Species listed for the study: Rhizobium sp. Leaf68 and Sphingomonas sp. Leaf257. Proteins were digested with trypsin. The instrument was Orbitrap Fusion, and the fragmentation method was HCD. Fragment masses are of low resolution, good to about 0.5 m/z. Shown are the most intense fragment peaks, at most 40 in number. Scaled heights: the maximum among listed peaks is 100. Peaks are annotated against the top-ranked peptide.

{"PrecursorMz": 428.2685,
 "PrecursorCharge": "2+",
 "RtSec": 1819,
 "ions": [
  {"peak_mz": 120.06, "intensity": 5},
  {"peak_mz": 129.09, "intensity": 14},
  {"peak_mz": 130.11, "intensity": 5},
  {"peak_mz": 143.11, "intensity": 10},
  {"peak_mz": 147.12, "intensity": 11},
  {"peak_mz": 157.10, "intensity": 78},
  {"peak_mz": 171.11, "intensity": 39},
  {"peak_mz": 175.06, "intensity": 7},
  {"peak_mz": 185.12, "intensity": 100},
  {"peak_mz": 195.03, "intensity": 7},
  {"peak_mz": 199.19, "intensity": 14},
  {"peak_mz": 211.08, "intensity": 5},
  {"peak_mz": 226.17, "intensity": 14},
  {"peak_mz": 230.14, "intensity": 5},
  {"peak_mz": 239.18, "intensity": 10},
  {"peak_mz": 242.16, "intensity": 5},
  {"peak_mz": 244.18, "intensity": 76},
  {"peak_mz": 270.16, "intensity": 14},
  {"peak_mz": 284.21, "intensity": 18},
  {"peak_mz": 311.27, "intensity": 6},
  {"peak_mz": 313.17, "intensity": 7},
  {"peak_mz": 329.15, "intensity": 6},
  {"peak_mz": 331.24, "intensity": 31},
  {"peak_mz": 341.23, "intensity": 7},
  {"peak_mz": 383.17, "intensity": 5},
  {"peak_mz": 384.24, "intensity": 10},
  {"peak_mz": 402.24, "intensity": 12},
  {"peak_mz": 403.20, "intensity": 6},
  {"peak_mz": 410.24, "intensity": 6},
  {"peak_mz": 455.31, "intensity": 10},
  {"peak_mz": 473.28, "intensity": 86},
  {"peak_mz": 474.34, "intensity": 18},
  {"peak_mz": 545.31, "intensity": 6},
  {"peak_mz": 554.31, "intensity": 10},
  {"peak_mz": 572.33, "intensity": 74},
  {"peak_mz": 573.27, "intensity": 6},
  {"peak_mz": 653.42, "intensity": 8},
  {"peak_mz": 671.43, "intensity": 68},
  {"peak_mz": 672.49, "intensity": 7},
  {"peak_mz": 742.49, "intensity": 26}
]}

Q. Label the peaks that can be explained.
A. {"y_1-H2O": 129.09, "y_1": 147.12, "a_2": 157.10, "b_2": 185.12, "y_2-H2O": 226.17, "y_2": 244.18, "b_3": 284.21, "y_3-H2O": 313.17, "y_3": 331.24, "b_4": 383.17, "y_4-H2O": 384.24, "y_4": 402.24, "y_5-H2O": 455.31, "y_5": 473.28, "y_5 13C": 474.34, "y_6-H2O": 554.31, "y_6": 572.33, "y_6 13C": 573.27, "y_7-H2O": 653.42, "y_7": 671.43, "y_7 13C": 672.49, "y_8": 742.49}

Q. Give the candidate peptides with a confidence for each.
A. LAVVAASPK (prob. 99%)

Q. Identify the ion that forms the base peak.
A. The ion at m/z 185.12 is b_2, corresponding to the first 2 residues (LA), charge 1+.

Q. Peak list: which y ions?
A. y1, y2, y3, y4, y5, y6, y7 and y8.